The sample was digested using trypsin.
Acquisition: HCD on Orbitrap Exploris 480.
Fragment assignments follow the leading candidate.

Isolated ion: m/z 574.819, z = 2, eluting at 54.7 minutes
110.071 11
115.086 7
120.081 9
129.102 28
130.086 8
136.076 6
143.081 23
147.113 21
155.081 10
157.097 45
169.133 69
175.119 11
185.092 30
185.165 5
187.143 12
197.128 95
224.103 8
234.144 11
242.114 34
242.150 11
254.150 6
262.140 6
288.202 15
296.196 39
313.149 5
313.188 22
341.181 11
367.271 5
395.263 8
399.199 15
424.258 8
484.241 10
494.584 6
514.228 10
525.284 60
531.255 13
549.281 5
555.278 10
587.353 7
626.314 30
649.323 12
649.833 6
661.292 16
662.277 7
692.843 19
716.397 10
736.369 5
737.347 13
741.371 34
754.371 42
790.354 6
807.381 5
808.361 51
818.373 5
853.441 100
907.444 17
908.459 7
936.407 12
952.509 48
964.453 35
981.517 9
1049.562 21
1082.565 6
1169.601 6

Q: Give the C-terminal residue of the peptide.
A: K = lysine.

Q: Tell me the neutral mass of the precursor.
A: Computed: 1147.623 Da. Method: (m/z − 1.00728) × 2.

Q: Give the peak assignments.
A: [(147.113, "y(1)+ +K"), (234.144, "y(2)+ +S"), (484.241, "y(4)+ +SY"), (555.278, "y(5)+ +A"), (626.314, "y(6)+ +A"), (754.371, "y(7)+ +Q"), (853.441, "y(8)+ +V"), (952.509, "y(9)+ +V"), (1049.562, "y(10)+ +P"), (525.284, "y(10)++"), (197.128, "b(2)+ +VP"), (296.196, "b(3)+ +V"), (395.263, "b(4)+ +V"), (129.102, "y(1)-H2O+"), (130.086, "y(1)-NH3+"), (736.369, "y(7)-H2O+"), (737.347, "y(7)-NH3+"), (169.133, "a(2)+"), (367.271, "a(4)+"), (115.086, "int. AA-CO"), (143.081, "int. AA"), (424.258, "int. PVVQ"), (136.076, "imm. Y")]

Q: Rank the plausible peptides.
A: {"VPVVQAASYSK": 0.99}
Looks chimeric with: SPGVFFDHDK, charge 2, m/z 574.77; its peaks: b(2)+ 185.092, b(3)+ 242.114, y(2)+ 262.140, b(4)+ 341.181, y(3)+ 399.199, y(4)+ 514.228, y(5)+ 661.292, y(6)+ 808.361, y(8)+ 964.453